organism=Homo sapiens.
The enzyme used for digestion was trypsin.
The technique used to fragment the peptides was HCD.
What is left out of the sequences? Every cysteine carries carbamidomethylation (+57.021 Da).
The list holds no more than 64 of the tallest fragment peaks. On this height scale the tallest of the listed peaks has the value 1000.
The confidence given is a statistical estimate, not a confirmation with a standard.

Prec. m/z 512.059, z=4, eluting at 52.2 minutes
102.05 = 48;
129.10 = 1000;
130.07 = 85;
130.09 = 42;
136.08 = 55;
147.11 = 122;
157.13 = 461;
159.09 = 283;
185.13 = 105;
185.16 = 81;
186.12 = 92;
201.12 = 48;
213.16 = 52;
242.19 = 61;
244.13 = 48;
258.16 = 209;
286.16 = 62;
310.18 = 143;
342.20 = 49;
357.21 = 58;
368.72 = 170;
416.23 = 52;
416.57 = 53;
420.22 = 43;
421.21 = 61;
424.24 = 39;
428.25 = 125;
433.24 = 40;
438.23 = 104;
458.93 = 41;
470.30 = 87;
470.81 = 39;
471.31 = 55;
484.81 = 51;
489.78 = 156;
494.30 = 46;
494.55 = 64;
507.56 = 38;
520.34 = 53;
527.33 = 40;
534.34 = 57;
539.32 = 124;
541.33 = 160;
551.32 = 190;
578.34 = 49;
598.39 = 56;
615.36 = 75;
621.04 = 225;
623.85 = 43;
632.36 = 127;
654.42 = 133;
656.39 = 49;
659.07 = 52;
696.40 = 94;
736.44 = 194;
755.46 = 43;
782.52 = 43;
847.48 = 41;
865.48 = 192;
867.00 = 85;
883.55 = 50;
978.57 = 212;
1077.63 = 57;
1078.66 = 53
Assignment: ALKDLLKWVLEGKIQYK
Confidence: 99%
Alternative assignments: none close
Elemental formula: C98H161N23O24; Intensity explained: 85%; Protein: Prostaglandin reductase 1 (PTGR1, Q14914); Neutral mass: 2044.207 Da; Order taken from the database: A1-L2, G12-K13
Peak identities: {"Imm-E": 102.05, "y1-H2O": 129.10, "y1-NH3": 130.09, "Imm-Y": 136.08, "y1": 147.11, "a2": 157.13, "Imm-W": 159.09, "b2": 185.13, "internal VL-CO": 185.16, "internal GK": 186.12, "internal VL": 213.16, "internal LK": 242.19, "internal KD": 244.13, "internal WV-CO": 258.16, "internal WV": 286.16, "y2": 310.18, "internal DLL": 342.20, "internal LKD": 357.21, "y6²⁺": 368.72, "y3-H2O": 420.22, "y3-NH3": 421.21, "y7-H2O²⁺": 424.24, "b4": 428.25, "y7²⁺": 433.24, "y3": 438.23, "internal LKDL": 470.30, "y8²⁺": 489.78, "p-H2O⁴⁺": 507.56, "internal LKWV": 527.33, "b9²⁺": 534.34, "y9²⁺": 539.32, "b5": 541.33, "y4": 551.32, "y14³⁺": 578.34, "y15³⁺": 621.04, "y10-NH3²⁺": 623.85, "y10²⁺": 632.36, "b6": 654.42, "y11²⁺": 696.40, "y6": 736.44, "y7": 865.48, "y14²⁺": 867.00, "y8": 978.57, "y9": 1077.63}